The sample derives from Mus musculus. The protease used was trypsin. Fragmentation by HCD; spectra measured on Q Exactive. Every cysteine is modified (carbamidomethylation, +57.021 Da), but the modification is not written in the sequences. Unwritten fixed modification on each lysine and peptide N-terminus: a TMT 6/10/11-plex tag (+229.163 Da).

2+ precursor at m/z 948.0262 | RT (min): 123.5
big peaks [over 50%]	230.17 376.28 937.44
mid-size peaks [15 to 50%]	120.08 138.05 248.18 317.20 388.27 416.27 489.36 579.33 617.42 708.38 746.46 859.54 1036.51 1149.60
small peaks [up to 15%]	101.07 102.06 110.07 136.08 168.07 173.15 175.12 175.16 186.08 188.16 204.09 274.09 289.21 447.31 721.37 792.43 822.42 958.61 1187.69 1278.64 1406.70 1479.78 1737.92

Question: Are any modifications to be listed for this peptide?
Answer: No modifications to list.

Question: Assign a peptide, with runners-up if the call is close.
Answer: SVYENDVLEQLK
Confidence: 99%

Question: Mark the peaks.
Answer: y1 +K (376.28), y2 +L (489.36), y3 +Q (617.42), y4 +E (746.46), y5 +L (859.54), y6 +V (958.61), y8 +ND (1187.69), y10 +YE (1479.78), b1 +S (317.20), b2 +V (416.27), b3 +Y (579.33), b4 +E (708.38), b5 +N (822.42), b6 +D (937.44), b7 +V (1036.51), b8 +L (1149.60), b9 +E (1278.64), b10 +Q (1406.70), a1 (289.21), a2 (388.27), Q immonium (101.07), E immonium (102.06), Y immonium (136.08), intact tag (230.17)

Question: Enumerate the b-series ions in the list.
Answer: b1, b2, b3, b4, b5, b6, b7, b8, b9 and b10.

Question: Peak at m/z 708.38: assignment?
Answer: The ion b4 accounts for m/z 708.38: the first 4 residues (SVYE), charge 1+.

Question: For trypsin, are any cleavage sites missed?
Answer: Missed cleavages: none.

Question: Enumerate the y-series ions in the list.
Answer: y1, y2, y3, y4, y5, y6, y8 and y10.